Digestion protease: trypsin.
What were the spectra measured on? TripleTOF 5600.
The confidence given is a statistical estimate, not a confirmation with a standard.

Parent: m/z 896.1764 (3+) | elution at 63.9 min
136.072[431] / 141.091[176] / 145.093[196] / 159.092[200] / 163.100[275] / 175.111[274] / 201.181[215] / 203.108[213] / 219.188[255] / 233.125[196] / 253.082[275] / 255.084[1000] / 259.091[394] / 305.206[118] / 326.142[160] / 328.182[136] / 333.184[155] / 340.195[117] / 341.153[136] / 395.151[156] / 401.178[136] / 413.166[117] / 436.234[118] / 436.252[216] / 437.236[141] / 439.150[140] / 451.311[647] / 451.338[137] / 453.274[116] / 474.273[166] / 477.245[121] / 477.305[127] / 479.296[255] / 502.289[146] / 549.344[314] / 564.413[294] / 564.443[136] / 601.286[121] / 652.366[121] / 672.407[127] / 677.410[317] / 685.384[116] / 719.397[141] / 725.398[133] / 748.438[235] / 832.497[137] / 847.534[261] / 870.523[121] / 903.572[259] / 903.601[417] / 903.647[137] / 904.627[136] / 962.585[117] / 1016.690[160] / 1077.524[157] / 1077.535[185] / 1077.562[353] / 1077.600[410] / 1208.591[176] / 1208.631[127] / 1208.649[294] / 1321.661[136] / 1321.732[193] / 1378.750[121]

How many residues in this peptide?
Number of residues: 18.

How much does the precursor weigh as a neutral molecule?
2685.507 Da; that is (m/z − 1.00728) times 3.

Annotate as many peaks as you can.
y1 +K(itraq8) 451.311; y2 +L 564.413; y5 +PEL 903.572; b1 +(itraq8)-M 436.252; b2 +I 549.344; b4 +QA 748.438; b7 +VDD 1077.562; b8 +M 1208.591; b9 +L 1321.661

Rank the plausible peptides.
(itraq8)-MIQAVDDMLGYEIPELLK(itraq8) (high, 99%)

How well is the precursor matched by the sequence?
Against the calculated m/z of 896.1600, the error is +18.3 ppm.

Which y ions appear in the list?
y1, y2 and y5.